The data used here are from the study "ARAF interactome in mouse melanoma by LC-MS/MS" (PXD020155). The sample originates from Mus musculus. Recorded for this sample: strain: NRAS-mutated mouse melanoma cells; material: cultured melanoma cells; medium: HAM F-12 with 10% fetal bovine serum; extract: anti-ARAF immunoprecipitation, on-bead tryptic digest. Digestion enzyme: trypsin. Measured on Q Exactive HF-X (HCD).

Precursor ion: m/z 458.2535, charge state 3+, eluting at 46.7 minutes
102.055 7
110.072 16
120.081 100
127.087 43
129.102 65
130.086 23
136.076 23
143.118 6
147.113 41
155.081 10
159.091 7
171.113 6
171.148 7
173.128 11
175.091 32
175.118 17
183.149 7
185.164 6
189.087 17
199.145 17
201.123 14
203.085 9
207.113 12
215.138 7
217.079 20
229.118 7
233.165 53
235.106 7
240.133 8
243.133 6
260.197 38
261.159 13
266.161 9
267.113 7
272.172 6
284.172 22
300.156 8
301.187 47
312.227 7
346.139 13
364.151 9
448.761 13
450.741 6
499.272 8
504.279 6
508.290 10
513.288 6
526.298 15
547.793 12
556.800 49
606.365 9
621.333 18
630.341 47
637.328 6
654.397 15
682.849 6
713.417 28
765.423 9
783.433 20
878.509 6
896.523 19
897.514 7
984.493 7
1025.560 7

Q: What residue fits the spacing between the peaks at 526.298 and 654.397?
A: The peaks are 128.099 apart, matching lysine (K) with residue mass 128.095.

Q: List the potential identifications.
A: LFSEIEKLEHK (confidence 99%)

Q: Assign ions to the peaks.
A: 102.055: immonium E | 110.072: immonium H | 120.081: immonium F | 129.102: y1-18 | 130.086: y1-17 | 147.113: y1 | 207.113: y3^2+ | 215.138: internal-EI-28 | 233.165: a2 | 235.106: internal-FS | 243.133: internal-EI | 261.159: b2 | 266.161: y2-18 | 284.172: y2 | 346.139: internal-FSE-18 | 364.151: internal-FSE | 448.761: y7^2+ | 504.279: y8-18^2+ | 508.290: y4-18 | 513.288: y8^2+ | 526.298: y4 | 547.793: y9-18^2+ | 556.800: y9^2+ | 621.333: y10-18^2+ | 630.341: y10^2+ | 654.397: y5 | 765.423: y6-18 | 783.433: y6 | 878.509: y7-18 | 896.523: y7 | 1025.560: y8

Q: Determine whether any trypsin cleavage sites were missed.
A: The number of missed sites is 1: after K7.

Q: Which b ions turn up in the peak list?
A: b2.

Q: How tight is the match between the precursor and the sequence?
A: The theoretical value, m/z 458.2539, yields a relative error of -0.8 ppm.